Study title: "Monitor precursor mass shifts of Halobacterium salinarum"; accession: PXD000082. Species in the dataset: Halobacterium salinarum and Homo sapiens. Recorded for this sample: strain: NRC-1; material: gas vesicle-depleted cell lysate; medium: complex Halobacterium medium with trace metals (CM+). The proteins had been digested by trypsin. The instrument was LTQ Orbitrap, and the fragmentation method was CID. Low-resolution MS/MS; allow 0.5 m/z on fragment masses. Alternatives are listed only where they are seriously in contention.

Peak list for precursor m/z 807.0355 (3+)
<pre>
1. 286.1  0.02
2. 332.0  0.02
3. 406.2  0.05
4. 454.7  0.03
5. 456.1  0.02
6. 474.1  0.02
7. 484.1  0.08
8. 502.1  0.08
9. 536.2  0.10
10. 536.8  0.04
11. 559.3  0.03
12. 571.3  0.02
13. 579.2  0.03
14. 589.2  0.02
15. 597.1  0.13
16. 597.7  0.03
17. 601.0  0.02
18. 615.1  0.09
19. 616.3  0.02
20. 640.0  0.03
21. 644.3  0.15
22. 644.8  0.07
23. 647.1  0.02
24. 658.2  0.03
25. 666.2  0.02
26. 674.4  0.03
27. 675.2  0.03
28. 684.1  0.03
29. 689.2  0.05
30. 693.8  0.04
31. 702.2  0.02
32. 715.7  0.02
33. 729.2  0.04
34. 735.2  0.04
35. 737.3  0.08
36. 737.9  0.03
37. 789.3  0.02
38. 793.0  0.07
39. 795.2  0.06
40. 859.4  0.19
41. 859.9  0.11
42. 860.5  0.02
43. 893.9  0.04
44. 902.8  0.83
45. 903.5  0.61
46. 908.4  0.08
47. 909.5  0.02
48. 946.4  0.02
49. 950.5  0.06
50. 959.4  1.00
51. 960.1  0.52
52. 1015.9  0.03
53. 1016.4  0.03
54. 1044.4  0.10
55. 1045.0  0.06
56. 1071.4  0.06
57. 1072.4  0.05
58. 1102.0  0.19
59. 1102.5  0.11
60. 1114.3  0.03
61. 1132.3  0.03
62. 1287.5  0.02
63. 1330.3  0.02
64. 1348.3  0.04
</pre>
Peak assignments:
559.3	y5
406.2	y7^2 +HD
908.4	y8 +P
454.7	y8^2
1071.4	y9 +Y
536.2	y9^2
1287.5	y11 +SE
644.3	y11^2
693.8	y12^2 +V
737.3	y13^2 +S
859.4	y15^2 +DE
902.8	y16^2 +S
959.4	y17^2 +L
1015.9	y18^2 +L
1044.4	y19^2 +G
1102.0	y20^2 +D
332.0	b3 +TDD
502.1	b5 +GL
615.1	b6 +L
702.2	b7 +S
946.4	b9 +DE
1132.3	b11 +SV
1348.3	b13 +SE
484.1	b5-18
597.1	b6-18
909.5	y8 M+1
1072.4	y9 M+1
Best hit: TDDGLLSDESVSEYPHDAEAIR (almost certain, 99%)
Monoisotopic mass: 2418.0823 Da
Precursor error: +1.0 ppm
Cleavages seen: 13 of 21
Species: Halobacterium salinarum
Cleavage: one end was not made by the enzyme